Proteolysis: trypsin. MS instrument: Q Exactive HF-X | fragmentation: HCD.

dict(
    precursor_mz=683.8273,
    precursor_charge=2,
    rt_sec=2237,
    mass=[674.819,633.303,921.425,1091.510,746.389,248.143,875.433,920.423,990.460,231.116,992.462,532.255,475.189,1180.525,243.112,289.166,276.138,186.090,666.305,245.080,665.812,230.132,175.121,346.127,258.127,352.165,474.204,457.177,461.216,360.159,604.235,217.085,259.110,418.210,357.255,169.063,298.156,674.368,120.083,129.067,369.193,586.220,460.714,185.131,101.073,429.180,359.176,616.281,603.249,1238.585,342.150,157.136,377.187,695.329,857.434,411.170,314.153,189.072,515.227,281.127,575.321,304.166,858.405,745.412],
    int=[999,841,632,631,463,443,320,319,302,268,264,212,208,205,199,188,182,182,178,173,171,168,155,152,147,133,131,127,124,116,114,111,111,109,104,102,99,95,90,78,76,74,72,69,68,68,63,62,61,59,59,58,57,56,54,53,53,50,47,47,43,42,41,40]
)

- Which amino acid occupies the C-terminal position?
  Arginine (R).

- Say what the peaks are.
  y1 +R at 175.121; y2 +N at 289.166; y3 +E at 418.210; y4 +N at 532.255; y5 +T at 633.303; y6 +I at 746.389; y7 +E at 875.433; y8 +N[Deamidated] at 990.460; y9 +T at 1091.510; y10 +F at 1238.585; b2 +QF at 276.138; b3 +T at 377.187; y4-NH3 at 515.227; y5-NH3 at 616.281; y7-NH3 at 858.405; b2-H2O at 258.127; b2-NH3 at 259.110; b3-H2O at 359.176; b3-NH3 at 360.159; b4-H2O at 474.204; b4-NH3 at 475.189; b5-H2O at 603.249; b5-NH3 at 604.235; a1 at 101.073; a2 at 248.143; parent-H2O^2 at 674.819; internal TN[Deamidated] at 217.085; internal N[Deamidated]E at 245.080; internal TN[Deamidated]E at 346.127; imm(F) at 120.083

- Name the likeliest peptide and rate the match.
  QFTN[Deamidated]EITNENR
Conf.: 99%

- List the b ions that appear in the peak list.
  b2 and b3.

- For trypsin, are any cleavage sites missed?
  None.

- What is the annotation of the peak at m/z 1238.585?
  Peak m/z 1238.585 -> y10: the last 10 residues (FTNEITNENR), charge 1+.